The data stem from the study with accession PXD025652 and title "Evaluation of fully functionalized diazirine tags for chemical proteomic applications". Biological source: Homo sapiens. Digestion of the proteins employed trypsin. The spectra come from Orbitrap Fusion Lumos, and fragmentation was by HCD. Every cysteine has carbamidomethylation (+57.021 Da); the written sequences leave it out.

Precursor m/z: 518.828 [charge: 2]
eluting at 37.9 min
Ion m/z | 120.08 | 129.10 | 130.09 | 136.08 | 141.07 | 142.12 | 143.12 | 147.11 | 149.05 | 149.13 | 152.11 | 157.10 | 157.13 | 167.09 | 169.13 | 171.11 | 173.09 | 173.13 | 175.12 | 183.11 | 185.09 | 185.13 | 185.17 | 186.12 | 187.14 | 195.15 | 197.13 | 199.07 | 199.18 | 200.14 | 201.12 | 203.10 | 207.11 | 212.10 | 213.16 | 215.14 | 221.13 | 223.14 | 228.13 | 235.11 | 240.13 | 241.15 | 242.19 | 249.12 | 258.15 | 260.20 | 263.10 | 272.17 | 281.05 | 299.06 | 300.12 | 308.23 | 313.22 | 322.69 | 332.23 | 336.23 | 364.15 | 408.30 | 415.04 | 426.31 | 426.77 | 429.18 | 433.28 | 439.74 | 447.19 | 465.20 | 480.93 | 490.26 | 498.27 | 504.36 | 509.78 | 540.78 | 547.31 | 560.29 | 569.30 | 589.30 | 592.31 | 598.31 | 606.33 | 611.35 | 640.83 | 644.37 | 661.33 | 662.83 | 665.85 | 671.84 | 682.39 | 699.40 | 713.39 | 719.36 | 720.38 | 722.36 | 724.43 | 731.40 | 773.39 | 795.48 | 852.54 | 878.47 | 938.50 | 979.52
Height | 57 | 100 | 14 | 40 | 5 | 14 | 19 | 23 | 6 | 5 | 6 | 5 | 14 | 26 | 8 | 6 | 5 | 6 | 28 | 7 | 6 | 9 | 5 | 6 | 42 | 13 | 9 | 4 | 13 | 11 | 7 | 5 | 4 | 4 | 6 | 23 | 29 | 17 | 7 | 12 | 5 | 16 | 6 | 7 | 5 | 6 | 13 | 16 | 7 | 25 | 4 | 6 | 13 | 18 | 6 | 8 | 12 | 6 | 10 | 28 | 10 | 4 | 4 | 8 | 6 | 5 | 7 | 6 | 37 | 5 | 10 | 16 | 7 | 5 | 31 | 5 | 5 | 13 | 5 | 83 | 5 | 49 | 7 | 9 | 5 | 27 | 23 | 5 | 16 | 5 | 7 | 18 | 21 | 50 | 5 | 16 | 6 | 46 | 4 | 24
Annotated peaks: 157.13: a(2)+; 175.12: y(1)+; 185.13: b(2)+; 272.17: y(2)+; 313.22: b(3)+; 408.30: b(4)-H2O+; 426.31: b(4)+; 426.77: y(7)++; 611.35: y(5)+; 724.43: y(6)+; 852.54: y(7)+
Best match: LAKLPIEPR - 95%
Mods: none
Calculated mass: 1035.6441 Da
Intensity explained: 16%
Cleavages seen: 5 of 8
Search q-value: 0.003
Organism: Homo sapiens
Peptide ends: one end was not made by the enzyme